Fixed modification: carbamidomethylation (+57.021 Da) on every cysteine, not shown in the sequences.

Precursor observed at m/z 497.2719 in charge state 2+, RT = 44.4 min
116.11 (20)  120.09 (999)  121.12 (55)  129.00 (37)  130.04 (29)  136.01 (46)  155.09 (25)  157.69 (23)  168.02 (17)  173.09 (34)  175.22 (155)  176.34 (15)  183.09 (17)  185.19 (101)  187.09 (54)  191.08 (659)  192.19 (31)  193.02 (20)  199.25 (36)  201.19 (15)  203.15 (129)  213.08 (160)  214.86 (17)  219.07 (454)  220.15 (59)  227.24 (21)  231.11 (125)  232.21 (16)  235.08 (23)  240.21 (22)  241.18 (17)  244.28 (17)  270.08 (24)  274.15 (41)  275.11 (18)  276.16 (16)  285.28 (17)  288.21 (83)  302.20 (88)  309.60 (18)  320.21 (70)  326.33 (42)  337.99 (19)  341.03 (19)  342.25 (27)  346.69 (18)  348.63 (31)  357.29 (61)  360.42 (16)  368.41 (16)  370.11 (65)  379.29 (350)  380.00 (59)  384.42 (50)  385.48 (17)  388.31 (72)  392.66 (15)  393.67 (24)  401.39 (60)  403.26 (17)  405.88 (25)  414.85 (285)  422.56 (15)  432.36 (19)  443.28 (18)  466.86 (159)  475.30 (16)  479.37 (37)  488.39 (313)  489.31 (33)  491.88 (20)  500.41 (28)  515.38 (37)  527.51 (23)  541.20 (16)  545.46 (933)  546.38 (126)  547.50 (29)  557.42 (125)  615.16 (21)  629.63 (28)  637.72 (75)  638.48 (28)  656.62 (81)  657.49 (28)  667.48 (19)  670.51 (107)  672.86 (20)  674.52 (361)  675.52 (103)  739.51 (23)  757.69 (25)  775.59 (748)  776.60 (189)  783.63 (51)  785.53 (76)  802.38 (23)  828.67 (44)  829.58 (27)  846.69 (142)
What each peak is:
545.46 y5
775.59 y7
191.08 a2
219.07 b2
674.52 y6
379.29 y7-H2O²⁺
414.85 y8-H2O²⁺
776.60 y7 iso1
175.22 y1
846.69 y8
546.38 y5 iso1
675.52 y6 iso1
302.20 b3-H2O
288.21 y2
320.21 b3
401.39 y3
384.42 y3-NH3
527.51 y5-H2O
385.48 y3-NH3 iso1
Possible identities:
#1 FATEGSLIR (99%)
PTMs: none
Formula: C44H72N12O14
Calculated mass: 992.5291 Da
Precursor error: +0.2 ppm
Bond coverage: 7 of 8
Source protein: Porin (BK022_07900, A0A1S1PAV4)
Protein's organism: Methylorubrum extorquens
Measured neutral mass: 992.529 Da
Stretches of unproven order: G5-S6

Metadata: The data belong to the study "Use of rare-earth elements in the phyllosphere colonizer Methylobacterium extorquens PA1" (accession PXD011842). Species: Methylorubrum extorquens PA1. The sample: strain: PA1; material: bacterial cells. Enzymatic digestion was performed using trypsin. Instrument and fragmentation method: Orbitrap Fusion, HCD. Fragment m/z values are accurate only to about 0.5.